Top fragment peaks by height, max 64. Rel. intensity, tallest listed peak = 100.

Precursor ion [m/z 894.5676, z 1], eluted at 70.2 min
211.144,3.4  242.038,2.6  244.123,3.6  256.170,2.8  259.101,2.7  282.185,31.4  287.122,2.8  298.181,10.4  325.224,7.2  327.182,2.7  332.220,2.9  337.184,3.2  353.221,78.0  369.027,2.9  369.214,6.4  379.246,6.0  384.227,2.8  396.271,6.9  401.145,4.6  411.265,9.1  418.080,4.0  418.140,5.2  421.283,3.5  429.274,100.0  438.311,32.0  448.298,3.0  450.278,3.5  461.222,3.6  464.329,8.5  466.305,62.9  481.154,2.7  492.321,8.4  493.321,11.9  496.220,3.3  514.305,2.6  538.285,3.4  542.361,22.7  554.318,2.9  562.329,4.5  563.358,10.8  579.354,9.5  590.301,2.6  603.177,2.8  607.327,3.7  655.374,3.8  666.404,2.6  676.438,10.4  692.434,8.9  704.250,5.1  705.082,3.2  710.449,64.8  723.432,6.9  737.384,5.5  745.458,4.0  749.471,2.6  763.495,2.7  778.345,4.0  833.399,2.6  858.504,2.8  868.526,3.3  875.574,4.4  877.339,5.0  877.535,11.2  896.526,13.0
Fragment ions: y3+ = 332.220, y4+ = 429.274, y5+ = 542.361, y7+ = 710.449, b3+ = 282.185, b4+ = 353.221, b5+ = 466.305, b6+ = 563.358, b7+ = 676.438, y4-H2O+ = 411.265, y7-H2O+ = 692.434, b5-H2O+ = 448.298, b8-H2O+ = 745.458, a4+ = 325.224, a5+ = 438.311, internal-LP = 211.144, internal-PIS = 298.181, internal-PALPI = 492.321, internal-PALPIS = 579.354
Proposed sequence: ALPALPISI
Probability correct: 99%
Calculated mass: 893.5586 Da | Precursor mass error: +1.9 ppm | Explained intensity: 71% | Bonds covered: 6 of 8 | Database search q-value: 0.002 | Stretches of unproven order: A1-L2, S8-I9

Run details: Source species: Homo sapiens. Islets lysed by bead beating in IGEPAL buffer; HLA-I complexes immunoprecipitated with W6/32 beads, peptides acid-eluted, 5 kDa filtered, C18 cleaned; nanoElute Aurora C18 60 min gradient on timsTOF SCP, DDA-PASEF. Enzyme: none (no digestion step). Mass spectrometer: timsTOF SCP.